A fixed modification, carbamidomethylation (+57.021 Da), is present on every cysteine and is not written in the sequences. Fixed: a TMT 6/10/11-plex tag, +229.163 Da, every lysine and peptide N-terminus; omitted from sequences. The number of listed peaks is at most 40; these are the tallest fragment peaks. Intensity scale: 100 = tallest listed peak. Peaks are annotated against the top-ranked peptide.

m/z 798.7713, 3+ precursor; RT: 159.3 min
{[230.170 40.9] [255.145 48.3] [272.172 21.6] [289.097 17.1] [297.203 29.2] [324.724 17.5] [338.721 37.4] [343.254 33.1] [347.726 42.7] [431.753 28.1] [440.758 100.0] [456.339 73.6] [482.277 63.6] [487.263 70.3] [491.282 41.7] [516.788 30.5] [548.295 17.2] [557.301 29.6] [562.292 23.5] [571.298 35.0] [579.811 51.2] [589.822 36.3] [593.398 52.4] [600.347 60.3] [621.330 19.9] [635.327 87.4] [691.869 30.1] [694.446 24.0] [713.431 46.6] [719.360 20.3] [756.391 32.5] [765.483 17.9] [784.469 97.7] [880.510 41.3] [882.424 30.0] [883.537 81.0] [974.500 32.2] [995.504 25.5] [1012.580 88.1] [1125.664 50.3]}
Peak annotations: 272.172 = y2; 487.263 = y5; 600.347 = y6; 713.431 = y7; 784.469 = y8; 883.537 = y9; 1012.580 = y10; 1125.664 = y11; 343.254 = b1; 456.339 = b2; 593.398 = b3; 297.203 = b3^2+; 694.446 = b4; 347.726 = b4^2+; 765.483 = b5; 880.510 = b6; 440.758 = b6^2+; 491.282 = b7^2+; 571.298 = b8^2+; 635.327 = b9^2+; 691.869 = b10^2+; 756.391 = b11^2+; 255.145 = y2-17; 338.721 = b4-18^2+; 431.753 = b6-18^2+; 482.277 = b7-18^2+; 562.292 = b8-18^2+; 289.097 = int. CQ; 230.170 = whole tag
Candidates:
- LLHTADTCQLEVALIGASPR | very strong, 99%
PTMs: only the fixed ones
Formula: C101[13C]4H177N28[15N]O32S
Theoretical neutral mass: 2393.2940 Da
Mass error: -0.8 ppm
Cleavages seen: 16 of 19
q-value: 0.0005
Protein: Glycosylated lysosomal membrane protein (GLMP, Q8WWB7)
Observed mass: 2393.292 Da
Order not shown by the fragments: G16-S18, P19-R20

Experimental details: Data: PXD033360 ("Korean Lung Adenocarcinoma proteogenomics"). Sample organism: Homo sapiens. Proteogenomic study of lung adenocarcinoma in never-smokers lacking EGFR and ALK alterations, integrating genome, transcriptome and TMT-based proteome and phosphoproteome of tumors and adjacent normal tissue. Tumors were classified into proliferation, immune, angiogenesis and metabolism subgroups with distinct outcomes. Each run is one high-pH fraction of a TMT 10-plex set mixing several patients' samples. Conditions of this sample: material: lung tissue; clinical group: never-smoker lung adenocarcinoma without EGFR or ALK alteration; extract: tryptic peptides, high-pH reversed-phase fraction, global proteome; fraction: 7. Proteins were proteolysed with trypsin. How were the spectra acquired? On Q Exactive, using HCD.